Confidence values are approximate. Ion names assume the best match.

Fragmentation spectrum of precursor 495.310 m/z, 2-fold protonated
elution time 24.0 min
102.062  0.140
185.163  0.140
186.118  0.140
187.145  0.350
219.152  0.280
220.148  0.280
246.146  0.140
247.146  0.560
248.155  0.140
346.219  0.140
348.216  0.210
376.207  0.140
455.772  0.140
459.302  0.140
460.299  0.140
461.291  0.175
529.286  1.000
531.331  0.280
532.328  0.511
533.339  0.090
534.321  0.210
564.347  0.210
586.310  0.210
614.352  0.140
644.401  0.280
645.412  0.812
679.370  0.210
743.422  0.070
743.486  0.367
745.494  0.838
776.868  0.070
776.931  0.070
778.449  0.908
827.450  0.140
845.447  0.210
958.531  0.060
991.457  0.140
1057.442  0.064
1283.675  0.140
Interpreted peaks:
y4	460.299
y5	531.331
y7	743.486
b2	247.146
b3	346.219
b4	459.302
a2	219.152
Candidates:
1) FVVIATLAR, highly likely, 90%
Modified residues: none; Calculated mass: 988.6070 Da; Explained intensity: 19%; Cleavages seen: 4 of 8; Observed mass: 988.605 Da

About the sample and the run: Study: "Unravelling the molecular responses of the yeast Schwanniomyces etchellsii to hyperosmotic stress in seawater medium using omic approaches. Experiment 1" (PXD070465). The sample: organism: Schwanniomyces etchellsii; strain: CECT 11406; material: yeast cells. Digested with trypsin. Mass spectrometer used: TripleTOF 6600+.